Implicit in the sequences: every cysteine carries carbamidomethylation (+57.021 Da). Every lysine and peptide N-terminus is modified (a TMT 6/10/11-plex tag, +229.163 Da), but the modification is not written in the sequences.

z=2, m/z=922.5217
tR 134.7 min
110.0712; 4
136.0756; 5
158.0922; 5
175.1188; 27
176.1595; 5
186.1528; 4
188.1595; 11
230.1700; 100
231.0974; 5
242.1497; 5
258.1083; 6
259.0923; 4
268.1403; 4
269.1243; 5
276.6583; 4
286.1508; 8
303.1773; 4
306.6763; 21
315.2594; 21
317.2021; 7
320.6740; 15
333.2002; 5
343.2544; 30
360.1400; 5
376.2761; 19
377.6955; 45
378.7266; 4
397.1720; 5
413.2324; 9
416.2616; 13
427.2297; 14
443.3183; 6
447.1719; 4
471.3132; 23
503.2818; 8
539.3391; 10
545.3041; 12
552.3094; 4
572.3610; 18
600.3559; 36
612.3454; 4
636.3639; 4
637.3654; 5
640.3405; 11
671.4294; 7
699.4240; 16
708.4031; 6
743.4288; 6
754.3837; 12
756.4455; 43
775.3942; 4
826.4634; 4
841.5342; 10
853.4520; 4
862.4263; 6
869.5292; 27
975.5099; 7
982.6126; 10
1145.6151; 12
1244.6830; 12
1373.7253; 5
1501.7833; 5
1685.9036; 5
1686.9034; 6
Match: LQEVGILSTEELQR (prob. 99%)
Theoretical neutral mass: 1843.0254 Da
Explained intensity: 64%
Bond coverage: 12 of 13
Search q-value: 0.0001
Neutral mass: 1843.029 Da
Stretches of unproven order: T9-E10
Annotation: intact tag at 230.1700, b5 at 756.4455, b3 at 600.3559, b1 at 343.2544, b6 at 869.5292, y1 at 175.1188, b2 at 471.3132, a1 at 315.2594, a3 at 572.3610, b4 at 699.4240, y3 at 416.2616, y10 at 1145.6151, y4 at 545.3041, y11 at 1244.6830, b7 at 982.6126, a6 at 841.5342, y2-NH3 at 286.1508, y8 at 975.5099, a4 at 671.4294, a2 at 443.3183, int QE at 258.1083, y7 at 862.4263, int LQ at 242.1497, y1-NH3 at 158.0922, y12 at 1373.7253, int TEE at 360.1400, y13 at 1501.7833, int TE at 231.0974, y6 at 775.3942, int STEE at 447.1719, int EE at 259.0923, y2 at 303.1773
Probable co-eluting peptide: SWHNVYCVINNQEM[+15.9949]GFYK (3+), giving y1 at 376.2761, b2 at 503.2818, y2 at 539.3391, b3 at 640.3405, y4 at 743.4288, b4 at 754.3837, b5 at 853.4520

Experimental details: Organism of origin: Sus scrofa domesticus. Protein cleavage by trypsin. MS2 spectra: HCD, acquired on Orbitrap Fusion Lumos.